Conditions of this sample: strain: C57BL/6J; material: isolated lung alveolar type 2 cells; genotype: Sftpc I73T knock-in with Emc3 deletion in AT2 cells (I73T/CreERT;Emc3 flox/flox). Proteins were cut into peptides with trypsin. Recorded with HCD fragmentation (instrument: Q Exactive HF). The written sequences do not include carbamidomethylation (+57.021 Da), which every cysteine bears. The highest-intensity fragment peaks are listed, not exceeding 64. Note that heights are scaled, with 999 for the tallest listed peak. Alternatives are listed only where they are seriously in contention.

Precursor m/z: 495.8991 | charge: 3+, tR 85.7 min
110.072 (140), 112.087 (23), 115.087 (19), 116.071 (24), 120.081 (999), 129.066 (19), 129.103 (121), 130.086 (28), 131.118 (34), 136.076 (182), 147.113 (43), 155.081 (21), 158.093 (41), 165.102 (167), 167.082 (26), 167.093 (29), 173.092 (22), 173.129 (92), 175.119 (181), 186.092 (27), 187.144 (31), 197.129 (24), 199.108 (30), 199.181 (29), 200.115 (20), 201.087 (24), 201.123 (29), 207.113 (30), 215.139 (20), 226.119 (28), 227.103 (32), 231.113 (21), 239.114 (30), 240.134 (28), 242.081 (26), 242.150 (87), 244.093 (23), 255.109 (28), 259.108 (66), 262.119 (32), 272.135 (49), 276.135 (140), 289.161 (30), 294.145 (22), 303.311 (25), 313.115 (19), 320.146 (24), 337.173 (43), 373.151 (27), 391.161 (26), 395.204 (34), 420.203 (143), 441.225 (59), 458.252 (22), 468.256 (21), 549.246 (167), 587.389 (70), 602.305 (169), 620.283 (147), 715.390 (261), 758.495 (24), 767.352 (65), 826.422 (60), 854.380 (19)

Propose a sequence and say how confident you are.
{"IQFNESFAEMNR": "99%"}

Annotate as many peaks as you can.
120.081: Imm-F
175.119: y1
549.246: y4
620.283: y5
420.203: y3
276.135: internal-QF
242.150: b2
767.352: y6
272.135: y2-NH3
158.093: y1-NH3
262.119: internal-FN
289.161: y2
373.151: internal-FNE-H2O
391.161: internal-FNE
201.087: internal-AE
244.093: internal-NE
112.087: Imm-R-NH3
173.092: internal-AE-CO
854.380: y7

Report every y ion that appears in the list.
y1, y2, y3, y4, y5, y6 and y7.